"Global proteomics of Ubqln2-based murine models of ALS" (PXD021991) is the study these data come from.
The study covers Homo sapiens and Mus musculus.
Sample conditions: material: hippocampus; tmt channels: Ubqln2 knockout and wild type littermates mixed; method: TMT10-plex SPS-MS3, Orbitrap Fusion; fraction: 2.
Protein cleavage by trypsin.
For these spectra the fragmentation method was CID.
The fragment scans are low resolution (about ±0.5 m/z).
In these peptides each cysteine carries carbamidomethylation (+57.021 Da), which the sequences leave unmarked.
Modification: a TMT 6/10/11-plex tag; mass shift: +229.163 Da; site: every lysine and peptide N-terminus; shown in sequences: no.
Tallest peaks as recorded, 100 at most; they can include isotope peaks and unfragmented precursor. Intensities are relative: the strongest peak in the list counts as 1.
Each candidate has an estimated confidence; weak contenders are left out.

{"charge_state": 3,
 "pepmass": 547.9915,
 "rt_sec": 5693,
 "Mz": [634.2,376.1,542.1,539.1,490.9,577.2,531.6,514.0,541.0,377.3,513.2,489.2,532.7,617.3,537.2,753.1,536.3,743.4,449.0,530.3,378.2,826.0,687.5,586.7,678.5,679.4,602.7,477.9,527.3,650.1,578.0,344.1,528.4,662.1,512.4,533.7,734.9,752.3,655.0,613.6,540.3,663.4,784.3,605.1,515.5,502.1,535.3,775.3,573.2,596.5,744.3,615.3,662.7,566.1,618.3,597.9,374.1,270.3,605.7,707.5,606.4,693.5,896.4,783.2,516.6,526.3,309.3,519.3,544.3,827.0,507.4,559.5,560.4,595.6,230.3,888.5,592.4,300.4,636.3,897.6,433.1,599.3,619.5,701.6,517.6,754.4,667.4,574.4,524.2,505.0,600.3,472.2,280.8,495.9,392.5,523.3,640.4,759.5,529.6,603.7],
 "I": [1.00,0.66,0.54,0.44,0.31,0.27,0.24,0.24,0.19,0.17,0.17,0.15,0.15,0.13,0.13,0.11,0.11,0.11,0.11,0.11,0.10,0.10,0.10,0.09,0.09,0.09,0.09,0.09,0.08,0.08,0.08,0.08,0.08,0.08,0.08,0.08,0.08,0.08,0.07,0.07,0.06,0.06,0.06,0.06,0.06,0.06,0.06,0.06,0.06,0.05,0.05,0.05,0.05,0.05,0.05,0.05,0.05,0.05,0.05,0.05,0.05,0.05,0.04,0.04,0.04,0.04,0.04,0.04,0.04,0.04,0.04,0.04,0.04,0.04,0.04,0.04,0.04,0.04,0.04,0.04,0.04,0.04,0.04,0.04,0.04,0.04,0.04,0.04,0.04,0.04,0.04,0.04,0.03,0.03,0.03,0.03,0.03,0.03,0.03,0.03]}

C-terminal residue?
Lysine, written K.

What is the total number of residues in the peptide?
Peptide length = 9 residues.

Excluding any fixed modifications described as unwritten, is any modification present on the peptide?
The answer is no.

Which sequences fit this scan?
1. YYVQLEQLK (firm)

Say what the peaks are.
b8^2 at 634.2, y1 at 376.1, precursor-H2O^3 at 542.1, b7^2 at 577.2, y1 isotope at 377.3, b6^2 at 513.2, y2 at 489.2, y3 at 617.3, b5^2 at 449.0, y3 isotope at 618.3, b5 at 896.4

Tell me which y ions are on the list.
y1, y2 and y3.

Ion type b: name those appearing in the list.
b5, b6, b7 and b8.

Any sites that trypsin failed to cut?
Missed cleavages: none.